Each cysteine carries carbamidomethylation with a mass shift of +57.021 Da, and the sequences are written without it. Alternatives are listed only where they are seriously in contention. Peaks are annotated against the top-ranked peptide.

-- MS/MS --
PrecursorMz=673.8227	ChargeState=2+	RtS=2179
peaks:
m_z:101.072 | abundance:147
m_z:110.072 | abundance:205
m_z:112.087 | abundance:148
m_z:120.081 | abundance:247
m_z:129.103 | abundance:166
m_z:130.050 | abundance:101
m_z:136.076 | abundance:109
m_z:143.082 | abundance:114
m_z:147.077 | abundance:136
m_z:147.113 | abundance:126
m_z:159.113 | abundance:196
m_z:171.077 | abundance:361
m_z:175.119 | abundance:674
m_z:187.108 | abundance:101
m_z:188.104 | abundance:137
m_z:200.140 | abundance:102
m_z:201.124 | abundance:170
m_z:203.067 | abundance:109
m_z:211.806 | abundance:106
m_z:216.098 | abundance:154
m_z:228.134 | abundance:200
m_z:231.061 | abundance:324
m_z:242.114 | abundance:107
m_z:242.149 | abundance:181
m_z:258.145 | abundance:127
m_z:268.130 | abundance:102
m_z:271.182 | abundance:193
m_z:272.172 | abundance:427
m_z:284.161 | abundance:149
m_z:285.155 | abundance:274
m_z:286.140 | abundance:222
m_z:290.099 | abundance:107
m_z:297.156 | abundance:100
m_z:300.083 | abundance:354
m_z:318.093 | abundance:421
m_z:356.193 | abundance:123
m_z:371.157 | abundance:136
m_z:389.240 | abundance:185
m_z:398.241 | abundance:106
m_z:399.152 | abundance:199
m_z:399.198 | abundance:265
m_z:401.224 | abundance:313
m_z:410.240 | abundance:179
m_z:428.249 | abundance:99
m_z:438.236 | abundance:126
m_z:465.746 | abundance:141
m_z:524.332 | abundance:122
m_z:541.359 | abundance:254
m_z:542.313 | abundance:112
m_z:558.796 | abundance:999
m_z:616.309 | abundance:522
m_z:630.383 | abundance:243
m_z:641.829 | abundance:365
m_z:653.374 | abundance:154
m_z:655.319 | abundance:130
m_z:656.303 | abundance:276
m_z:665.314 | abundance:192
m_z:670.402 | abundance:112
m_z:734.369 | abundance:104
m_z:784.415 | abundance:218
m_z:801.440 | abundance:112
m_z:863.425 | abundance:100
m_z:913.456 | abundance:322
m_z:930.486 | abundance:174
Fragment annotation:
ion	m/z
y1+ +R	175.119
y2+ +P	272.172
y4+ +IR	541.359
y5+ +E	670.402
y6+ +M	801.440
y6++	401.224
y7+ +E	930.486
y7++	465.746
y9++ +SV	558.796
y10++ +D	616.309
b2+ +DD	231.061
b3+ +S	318.093
y4-NH3+	524.332
y5-NH3+	653.374
y6-NH3+	784.415
y7-NH3+	913.456
b3-H2O+	300.083
b4-H2O+	399.152
a2+	203.067
a3+	290.099
p-NH3++	665.314
int. SV-CO	159.113
int. SV	187.108
imm R-NH3	112.087
Rank 1: DDSVEMEIRPR
Estimated confidence: confident, 99%
Close rivals: -
Calculated monoisotopic mass: 1345.6296 Da | Mass error: +0.9 ppm | Matched intensity: 50% | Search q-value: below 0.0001 | Neutral mass: 1345.631 Da | Peptide ends: one end was not made by the enzyme

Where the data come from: This sample is of Homo sapiens origin. The sample: material: brain microvessels; extract: tryptic peptides (FASP). Cleavage enzyme: trypsin. The peptide ions were fragmented by HCD; the mass spectrometer was Q Exactive HF.